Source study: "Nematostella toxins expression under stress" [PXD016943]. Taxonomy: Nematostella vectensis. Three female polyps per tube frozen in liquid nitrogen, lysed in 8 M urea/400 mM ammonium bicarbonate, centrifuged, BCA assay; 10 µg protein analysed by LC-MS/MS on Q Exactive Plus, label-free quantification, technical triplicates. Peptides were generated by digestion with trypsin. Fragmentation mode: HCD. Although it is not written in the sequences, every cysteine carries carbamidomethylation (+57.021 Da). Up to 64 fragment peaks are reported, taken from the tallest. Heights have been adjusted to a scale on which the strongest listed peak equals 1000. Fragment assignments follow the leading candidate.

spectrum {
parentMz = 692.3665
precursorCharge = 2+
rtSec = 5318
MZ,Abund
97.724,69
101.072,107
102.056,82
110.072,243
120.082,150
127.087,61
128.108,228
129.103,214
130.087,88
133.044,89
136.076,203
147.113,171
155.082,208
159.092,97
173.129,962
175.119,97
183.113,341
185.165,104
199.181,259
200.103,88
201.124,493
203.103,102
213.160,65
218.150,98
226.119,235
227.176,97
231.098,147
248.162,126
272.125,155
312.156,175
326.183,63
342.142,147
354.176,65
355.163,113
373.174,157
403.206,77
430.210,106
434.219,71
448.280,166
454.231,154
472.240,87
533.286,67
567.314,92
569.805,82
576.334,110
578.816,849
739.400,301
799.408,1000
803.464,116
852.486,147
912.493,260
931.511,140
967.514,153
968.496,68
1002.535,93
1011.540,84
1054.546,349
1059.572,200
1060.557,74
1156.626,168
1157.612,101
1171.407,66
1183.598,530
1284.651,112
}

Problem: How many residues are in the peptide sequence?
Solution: The peptide has 13 residues.

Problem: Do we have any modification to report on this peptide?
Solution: No, none.

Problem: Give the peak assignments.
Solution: 175.119 -> y1, 403.206 -> y3, 799.408 -> y7, 912.493 -> y8, 201.124 -> b2, 373.174 -> b4, 472.240 -> b5, 183.113 -> b2-H2O, 355.163 -> b4-H2O, 454.231 -> b5-H2O, 567.314 -> b6-H2O, 173.129 -> a2, 272.125 -> internal VGD

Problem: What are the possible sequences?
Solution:
#1 TVGDVLPALDNNR (confidence 90%)

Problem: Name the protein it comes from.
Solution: Prefoldin subunit 2 (NEMVEDRAFT_v1g148111, A7T6Q6), residues 77 to 89.

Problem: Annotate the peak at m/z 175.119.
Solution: The peak at m/z 175.119 comes from y1, that is, the last residue (R), charge 1+.

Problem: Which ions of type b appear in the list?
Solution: b2, b4 and b5.

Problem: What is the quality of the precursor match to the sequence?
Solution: The expected m/z is 692.3650, making the error +2.2 ppm.